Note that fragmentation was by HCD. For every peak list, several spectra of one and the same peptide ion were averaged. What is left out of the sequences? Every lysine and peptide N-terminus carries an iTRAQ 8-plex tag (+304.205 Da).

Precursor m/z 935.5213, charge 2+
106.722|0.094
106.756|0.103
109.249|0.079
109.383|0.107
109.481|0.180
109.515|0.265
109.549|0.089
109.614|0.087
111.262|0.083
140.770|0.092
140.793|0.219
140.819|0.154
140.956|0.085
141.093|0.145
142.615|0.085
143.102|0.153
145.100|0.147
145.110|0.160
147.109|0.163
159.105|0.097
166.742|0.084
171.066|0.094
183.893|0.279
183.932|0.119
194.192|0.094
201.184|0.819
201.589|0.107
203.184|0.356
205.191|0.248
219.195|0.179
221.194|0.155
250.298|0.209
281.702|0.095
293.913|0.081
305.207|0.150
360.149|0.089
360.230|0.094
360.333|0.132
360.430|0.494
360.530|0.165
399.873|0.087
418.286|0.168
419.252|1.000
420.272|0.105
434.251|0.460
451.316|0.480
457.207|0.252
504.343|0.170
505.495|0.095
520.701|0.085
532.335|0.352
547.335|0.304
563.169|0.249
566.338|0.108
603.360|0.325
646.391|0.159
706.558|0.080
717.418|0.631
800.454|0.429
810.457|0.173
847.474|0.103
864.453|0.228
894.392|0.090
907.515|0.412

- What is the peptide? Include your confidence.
  1) NIANM(ox)VPPFDK (99%)

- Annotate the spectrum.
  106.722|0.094 ?
106.756|0.103 ?
109.249|0.079 ?
109.383|0.107 ?
109.481|0.180 ?
109.515|0.265 ?
109.549|0.089 ?
109.614|0.087 ?
111.262|0.083 ?
140.770|0.092 ?
140.793|0.219 ?
140.819|0.154 ?
140.956|0.085 ?
141.093|0.145 ?
142.615|0.085 ?
143.102|0.153 ?
145.100|0.147 ?
145.110|0.160 ?
147.109|0.163 ?
159.105|0.097 ?
166.742|0.084 ?
171.066|0.094 ?
183.893|0.279 ?
183.932|0.119 ?
194.192|0.094 ?
201.184|0.819 ?
201.589|0.107 ?
203.184|0.356 ?
205.191|0.248 ?
219.195|0.179 ?
221.194|0.155 ?
250.298|0.209 ?
281.702|0.095 ?
293.913|0.081 ?
305.207|0.150 intact tag
360.149|0.089 int. PFD
360.230|0.094 ?
360.333|0.132 ?
360.430|0.494 ?
360.530|0.165 ?
399.873|0.087 ?
418.286|0.168 ?
419.252|1.000 b1
420.272|0.105 ?
434.251|0.460 ?
451.316|0.480 y1
457.207|0.252 int. PPFD
504.343|0.170 a2
505.495|0.095 ?
520.701|0.085 ?
532.335|0.352 b2
547.335|0.304 ?
563.169|0.249 ?
566.338|0.108 y2
603.360|0.325 b3
646.391|0.159 ?
706.558|0.080 ?
717.418|0.631 b4
800.454|0.429 b5-CH4SO
810.457|0.173 y4
847.474|0.103 ?
864.453|0.228 b5
894.392|0.090 ?
907.515|0.412 y5

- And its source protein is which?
  Beta carbonic anhydrase 1, chloroplastic (BCA1, P27140), residues 190 to 200; it is shared, with other genes numbering 1.

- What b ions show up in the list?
  b1, b2, b3, b4 and b5.

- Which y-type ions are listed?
  y1, y2, y4 and y5.

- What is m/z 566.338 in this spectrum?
  The peak at m/z 566.338 is the ion y2, which here means the last 2 residues (DK), charge 1+.